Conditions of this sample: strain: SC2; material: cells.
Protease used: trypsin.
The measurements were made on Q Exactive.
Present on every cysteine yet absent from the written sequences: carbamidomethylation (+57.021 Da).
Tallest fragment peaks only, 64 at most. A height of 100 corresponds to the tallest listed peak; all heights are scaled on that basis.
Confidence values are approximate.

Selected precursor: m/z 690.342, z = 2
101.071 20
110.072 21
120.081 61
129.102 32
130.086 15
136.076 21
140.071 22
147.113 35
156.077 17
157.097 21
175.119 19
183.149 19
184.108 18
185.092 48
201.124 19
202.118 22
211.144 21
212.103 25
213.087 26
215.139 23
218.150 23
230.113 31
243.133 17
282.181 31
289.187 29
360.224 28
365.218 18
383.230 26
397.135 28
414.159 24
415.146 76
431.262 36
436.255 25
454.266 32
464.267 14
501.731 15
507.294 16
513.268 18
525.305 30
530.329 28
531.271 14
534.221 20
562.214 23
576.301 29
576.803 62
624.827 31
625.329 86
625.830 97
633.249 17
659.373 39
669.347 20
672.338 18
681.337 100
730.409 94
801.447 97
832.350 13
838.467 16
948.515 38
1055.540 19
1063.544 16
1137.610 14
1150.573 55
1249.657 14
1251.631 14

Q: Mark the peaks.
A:
147.113 y1+ +K
218.150 y2+ +A
289.187 y3+ +A
360.224 y4+ +A
431.262 y5+ +A
530.329 y6+ +V
659.373 y7+ +E
730.409 y8+ +A
801.447 y9+ +A
948.515 y10+ +F
1063.544 y11+ +D
1150.573 y12+ +S
1251.631 y13+ +T
230.113 b2+ +QT
129.102 y1-H2O+
130.086 y1-NH3+
201.124 y2-NH3+
212.103 b2-H2O+
213.087 b2-NH3+
414.159 b4-H2O+
415.146 b4-NH3+
562.214 b5-NH3+
633.249 b6-NH3+
832.350 b8-H2O+
101.071 a1+
202.118 a2+
681.337 prec-H2O++
120.081 imm(F)

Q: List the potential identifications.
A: QTSDFAAEVAAAAK
Conf.: near certain

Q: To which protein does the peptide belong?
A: Elongation factor Ts (tsf, A0A9W6LSS5, Methylocystis echinoides), residues 294 to 307; number of other genes with the same peptide: 1.

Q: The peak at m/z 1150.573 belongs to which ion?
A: For m/z 1150.573, the assignment is y12+: the last 12 residues (SDFAAEVAAAAK), charge 1+.

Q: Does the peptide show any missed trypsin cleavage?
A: Zero missed sites.